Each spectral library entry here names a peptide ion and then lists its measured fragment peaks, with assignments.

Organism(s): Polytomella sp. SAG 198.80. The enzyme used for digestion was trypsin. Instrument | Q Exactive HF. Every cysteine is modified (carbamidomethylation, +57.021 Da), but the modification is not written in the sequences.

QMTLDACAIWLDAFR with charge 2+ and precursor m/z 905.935
110.07 2
120.08 6 imm(F)
129.10 4
136.08 5
143.12 1
147.11 3
159.09 5
167.08 2
169.13 1
171.11 2
175.12 6 y1
183.11 3
183.15 6
184.11 2
189.09 1
197.13 3 internal TL-H2O
201.12 6
211.14 4
211.35 6
215.14 2 internal TL
228.13 3
242.15 2
244.17 5
245.13 2
250.12 3
253.10 2
254.15 2
272.17 3
280.09 2
282.18 4
286.14 2
296.19 3
325.23 3
326.17 6
393.22 9 y3
397.19 6
398.19 3
425.24 5
426.20 7
561.28 8
621.33 11 y5
658.36 10
692.33 21
707.37 35
807.41 23 y6
962.53 63
991.53 19 y8
1222.60 100 y10
1337.62 50 y11
1551.74 70 y13
Confidence in the match: almost certain, 99%

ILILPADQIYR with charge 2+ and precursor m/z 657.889
175.12 1 y1
199.18 5 a2
227.17 11 b2
340.26 5 b3
412.18 3 internal PADQ
431.72 6 y7^2
525.26 3 internal PADQI
563.29 2
579.32 12 y4
650.33 3
680.38 2
691.83 2
694.35 5 y5
765.38 8 y6
778.42 2
787.40 3
809.41 2
825.42 2
845.41 4 y7-NH3
862.43 100 y7
975.52 30 y8
1021.49 4
1088.60 32 y9
1184.56 3
1201.68 3 y10
1235.60 4
Confidence in the match: almost certain, 99%

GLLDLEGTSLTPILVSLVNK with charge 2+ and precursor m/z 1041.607
104.05 2
110.07 1
115.57 1
120.08 7
129.10 6 y1-H2O
130.09 3 y1-NH3
136.08 6
143.12 6 a2
147.11 4 y1
159.09 2
171.11 7 b2
175.12 5
183.15 7
187.11 2
191.56 3
197.13 6
210.03 5
211.14 8
217.14 4
229.12 8
245.13 5
261.15 16 y2
262.15 9
284.20 7 b3
286.14 8
300.19 6 internal LVS
303.87 6
312.17 25
312.84 6
324.23 11 internal PIL
340.19 15
399.22 27 b4
467.29 11
512.31 14 b5
554.33 15
560.33 44 y5
583.34 53
659.41 25 y6
764.38 37
982.62 100 y9
1002.48 43
1033.50 61
1043.52 85
1066.43 61
1086.50 46
1144.57 53
1283.78 70 y12
1570.93 82 y15
Confidence in the match: almost certain, 99%

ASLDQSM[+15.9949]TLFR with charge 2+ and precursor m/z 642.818
120.08 3 imm(F)
136.08 7
157.10 2
167.08 2
173.13 2
175.12 8 y1
180.11 3
185.09 5
201.12 3
203.10 6
231.10 9
254.15 3 b3-H2O
290.15 2
322.19 7 y2
330.14 8
348.15 8
387.19 3 b4
394.16 2
405.21 9
415.28 3
419.23 2
435.27 5 y3
444.29 2
520.23 3
532.28 11
536.32 10 y4
549.23 3
566.26 3
619.36 10 y5-CH4SO
621.28 7
661.31 17
679.34 3
683.35 9 y5
706.39 43 y6-CH4SO
709.37 3
747.39 5
751.35 4
768.35 35
770.39 43 y6
776.34 45
808.40 3
817.42 16
821.36 3
834.45 43 y7-CH4SO
839.39 87
844.43 11
862.43 4
872.42 16
881.42 16 y7-NH3
889.43 38
898.45 25 y7
922.43 5
931.46 11
938.46 59
949.47 100 y8-CH4SO
995.45 13
1003.46 6
1013.47 57 y8
1016.50 22
1037.45 8
1052.49 65
1062.57 19 y9-CH4SO
1101.52 53
1188.55 74
Confidence in the match: almost certain, 99%